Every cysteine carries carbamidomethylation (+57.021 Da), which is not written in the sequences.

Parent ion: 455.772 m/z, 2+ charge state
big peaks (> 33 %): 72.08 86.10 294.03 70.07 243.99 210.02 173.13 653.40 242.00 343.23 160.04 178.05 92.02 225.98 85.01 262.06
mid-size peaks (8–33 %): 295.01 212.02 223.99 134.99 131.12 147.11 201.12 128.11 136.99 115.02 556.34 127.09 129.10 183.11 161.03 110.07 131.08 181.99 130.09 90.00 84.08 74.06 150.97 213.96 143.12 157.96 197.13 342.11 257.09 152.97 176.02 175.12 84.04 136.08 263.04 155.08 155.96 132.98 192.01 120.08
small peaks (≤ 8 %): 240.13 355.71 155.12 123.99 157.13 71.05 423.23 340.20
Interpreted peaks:
147.11	y1 +K
343.23	y3 +PV
556.34	y6 +GGV
653.40	y7 +P
355.71	y8²⁺ +G
201.12	b2 +VT
129.10	y1-H2O
130.09	y1-NH3
183.11	b2-H2O
240.13	b3-H2O
173.13	a2
70.07	P immonium
72.08	V immonium
74.06	T immonium
84.08	K-NH3 immonium
Best match: VTGPGGVPVK (0.99)
Intensity explained: 30%
Backbone bonds with an ion: 5 of 9
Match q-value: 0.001
Organism: Mus musculus
Neutral mass: 909.529 Da
Residues the ladder does not order: V1-T2, G5-V7, P8-V9

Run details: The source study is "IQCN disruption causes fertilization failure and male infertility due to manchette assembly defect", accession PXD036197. Source species: Mus musculus. Protease used: trypsin. Data acquired on Q Exactive HF. Fragments with a clear isotope pattern were recalculated as singly charged ions.